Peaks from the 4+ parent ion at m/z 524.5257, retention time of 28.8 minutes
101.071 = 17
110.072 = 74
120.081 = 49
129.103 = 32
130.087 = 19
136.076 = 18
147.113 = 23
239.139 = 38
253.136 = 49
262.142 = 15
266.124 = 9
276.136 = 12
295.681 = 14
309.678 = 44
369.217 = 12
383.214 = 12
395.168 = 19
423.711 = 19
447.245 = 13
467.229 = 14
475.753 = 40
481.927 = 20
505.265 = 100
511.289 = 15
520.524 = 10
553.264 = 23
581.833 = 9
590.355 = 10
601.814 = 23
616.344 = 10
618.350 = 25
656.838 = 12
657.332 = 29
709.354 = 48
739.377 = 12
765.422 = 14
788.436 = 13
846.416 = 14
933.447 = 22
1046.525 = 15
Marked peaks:
147.113 → y1 +K
262.142 → y2 +D
553.264 → y4 +YQ
709.354 → y6 +GV
846.416 → y7 +H
423.711 → y7^2
933.447 → y8 +S
467.229 → y8^2
1046.525 → y9 +I
601.814 → y11^2 +GV
739.377 → y13^2 +FQ
505.265 → b4
253.136 → b4^2
618.350 → b5 +L
309.678 → b5^2
765.422 → b6 +F
383.214 → b6^2
447.245 → b7^2 +Q
475.753 → b8^2 +G
581.833 → b10^2 +VI
481.927 → b13^3 +SHG
129.103 → y1-H2O
130.087 → y1-NH3
656.838 → y12-H2O^2
657.332 → y12-NH3^2
616.344 → b11-H2O^2
590.355 → a5
276.136 → int. FQ
101.071 → Imm-Q
110.072 → Imm-H
120.081 → Imm-F
136.076 → Imm-Y
Call: NRPHLFQGVISHGVYQDK
Confidence: 0.99
Modifications: none
Theoretical neutral mass: 2094.0759 Da
Precursor mass error: -1.1 ppm
Share of listed intensity explained: 87%
Backbone bonds with an ion: 13 of 17
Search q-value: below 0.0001
Measured neutral mass: 2094.074 Da

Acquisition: Sample from Saccharomyces cerevisiae. Recorded for this sample: material: mitochondria; method: Orbitrap Exploris 480, DDA positive mode. Peptides were generated by digestion with trypsin.